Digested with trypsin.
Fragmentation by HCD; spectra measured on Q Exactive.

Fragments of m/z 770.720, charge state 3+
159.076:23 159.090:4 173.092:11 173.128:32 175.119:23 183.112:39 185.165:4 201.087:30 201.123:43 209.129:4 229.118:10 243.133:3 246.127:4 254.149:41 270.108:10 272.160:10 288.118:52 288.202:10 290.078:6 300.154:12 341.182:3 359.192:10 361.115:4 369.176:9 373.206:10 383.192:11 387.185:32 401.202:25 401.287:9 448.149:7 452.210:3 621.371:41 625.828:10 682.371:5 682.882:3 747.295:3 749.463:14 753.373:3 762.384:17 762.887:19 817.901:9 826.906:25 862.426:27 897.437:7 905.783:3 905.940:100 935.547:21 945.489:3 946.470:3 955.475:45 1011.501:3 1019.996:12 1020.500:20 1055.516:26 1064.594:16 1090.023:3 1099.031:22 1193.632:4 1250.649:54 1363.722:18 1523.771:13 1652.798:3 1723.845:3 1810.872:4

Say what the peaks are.
175.119  y1 +R
288.202  y2 +L
401.287  y3 +I
621.371  y5 +GY
749.463  y6 +K
935.547  y7 +W
1064.594  y8 +E
1193.632  y9 +E
1250.649  y10 +G
625.828  y10(2+)
1363.722  y11 +L
682.371  y11(2+)
1523.771  y12 +C[Carbamidomethyl]
762.384  y12(2+)
1652.798  y13 +E
826.906  y13(2+)
1723.845  y14 +A
862.426  y14(2+)
1810.872  y15 +S
905.940  y15(2+)
955.475  y16(2+) +V
1019.996  y17(2+) +E
1055.516  y18(2+) +A
1099.031  y19(2+) +S
201.123  b2 +IS
272.160  b3 +A
401.202  b4 +E
753.373  y12-H2O(2+)
817.901  y13-H2O(2+)
946.470  y16-H2O(2+)
1090.023  y19-H2O(2+)
183.112  b2-H2O
254.149  b3-H2O
383.192  b4-H2O
173.128  a2
373.206  a4
159.076  internal-SA
173.092  internal-AE-CO
201.087  internal-AE
229.118  internal-EV
270.108  internal-SAE-H2O
288.118  internal-SAE
290.078  internal-EC[Carbamidomethyl]
300.154  internal-AEV
361.115  internal-AEC[Carbamidomethyl]
387.185  internal-SAEV
448.149  internal-SAEC[Carbamidomethyl]
159.090  imm(W)
762.887  y12(2+) iso1
1020.500  y17(2+) iso1

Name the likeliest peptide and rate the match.
ISAEVSAEC[Carbamidomethyl]LGEEWKGYILR, near certain, 99%

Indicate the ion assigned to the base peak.
The ion observed at m/z 905.940 is y15(2+). It represents the last 15 residues (SAECLGEEWKGYILR), charge 2+.